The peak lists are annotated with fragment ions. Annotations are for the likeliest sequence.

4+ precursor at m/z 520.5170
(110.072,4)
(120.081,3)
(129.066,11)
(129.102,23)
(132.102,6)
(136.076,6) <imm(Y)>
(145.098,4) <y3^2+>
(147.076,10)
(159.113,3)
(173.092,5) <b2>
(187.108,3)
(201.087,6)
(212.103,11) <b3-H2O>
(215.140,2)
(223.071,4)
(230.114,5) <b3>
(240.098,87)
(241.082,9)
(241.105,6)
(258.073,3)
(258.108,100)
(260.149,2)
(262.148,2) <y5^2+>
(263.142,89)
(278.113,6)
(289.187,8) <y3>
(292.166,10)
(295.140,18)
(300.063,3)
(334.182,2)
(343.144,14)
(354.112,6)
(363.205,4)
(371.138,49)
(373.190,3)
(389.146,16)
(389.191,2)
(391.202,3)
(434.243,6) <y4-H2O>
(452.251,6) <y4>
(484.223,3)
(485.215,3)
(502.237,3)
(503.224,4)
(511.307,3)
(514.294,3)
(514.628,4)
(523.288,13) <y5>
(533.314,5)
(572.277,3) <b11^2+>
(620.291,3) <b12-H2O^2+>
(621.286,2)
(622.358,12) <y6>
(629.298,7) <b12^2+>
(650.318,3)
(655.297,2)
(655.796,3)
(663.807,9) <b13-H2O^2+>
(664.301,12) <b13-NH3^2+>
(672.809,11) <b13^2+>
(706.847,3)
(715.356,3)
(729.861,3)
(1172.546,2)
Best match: ATGNDRKEAAENSLVAYKAA
Confidence: 0.90
Backbone bonds with an ion: 9 of 19 | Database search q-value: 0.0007 | Source protein: 14-3-3 protein epsilon (YWHAE, P62258) | Species: Homo sapiens | Precursor neutral mass: 2078.039 Da | Stretches of unproven order: A1-T2, N4-E11, K18-A20

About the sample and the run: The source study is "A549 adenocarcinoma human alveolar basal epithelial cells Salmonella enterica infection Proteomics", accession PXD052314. The study's record names Escherichia coli and Homo sapiens. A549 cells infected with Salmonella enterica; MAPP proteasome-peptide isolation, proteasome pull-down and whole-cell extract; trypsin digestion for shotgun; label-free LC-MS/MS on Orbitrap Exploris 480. The sample: strain: A549; material: cells. Data were acquired on peptides that had not been treated with a protease. Spectra from Orbitrap Exploris 480, fragmentation method HCD.